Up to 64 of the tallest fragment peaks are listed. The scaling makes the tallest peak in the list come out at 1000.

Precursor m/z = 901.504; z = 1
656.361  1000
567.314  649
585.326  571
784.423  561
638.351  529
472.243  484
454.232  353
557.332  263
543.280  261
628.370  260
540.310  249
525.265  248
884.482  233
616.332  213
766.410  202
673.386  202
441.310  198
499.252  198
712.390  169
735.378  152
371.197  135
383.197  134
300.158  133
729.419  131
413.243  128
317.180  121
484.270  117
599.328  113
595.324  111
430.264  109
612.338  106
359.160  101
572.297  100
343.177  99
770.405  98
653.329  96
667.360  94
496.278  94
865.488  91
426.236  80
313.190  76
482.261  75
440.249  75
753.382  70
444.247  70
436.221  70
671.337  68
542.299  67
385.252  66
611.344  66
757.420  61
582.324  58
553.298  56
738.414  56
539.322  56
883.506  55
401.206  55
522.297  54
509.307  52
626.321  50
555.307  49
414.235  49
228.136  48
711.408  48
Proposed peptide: LTADALANL (confidence 65%); alternatively ATIGELAQV (confidence 15%); alternatively TAEVALANL (confidence 10%); alternatively VEKDLANI (confidence 10%)
The evidence is split between these peptides.
Measured neutral mass: 900.497 Da
Peak assignments, taking the likeliest candidate:
228.14 → y2-H2O
300.16 → int(DAL)
317.18 → y3
359.16 → int(TADA)
371.20 → int(ADAL)
383.20 → b4-H2O
401.21 → b4
413.24 → y4-NH3
430.26 → y4
444.25 → a5
454.23 → b5-H2O
472.24 → b5
484.27 → y5-NH3
557.33 → a6
567.31 → b6-H2O
585.33 → b6
616.33 → y6
628.37 → a7
638.35 → b7-H2O
656.36 → b7
753.38 → b8-NH3
770.41 → b8
883.51 → p-H2O
884.48 → p-NH3

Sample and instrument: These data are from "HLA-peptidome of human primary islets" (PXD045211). This one is from Homo sapiens. The sample: material: pancreatic islets; clinical group: non-diabetic donor; treatment: none (untreated); extract: HLA class I-bound peptides (W6/32 immunoprecipitation). Take into account that no protease digestion was applied to these peptides. Spectra were acquired on timsTOF SCP.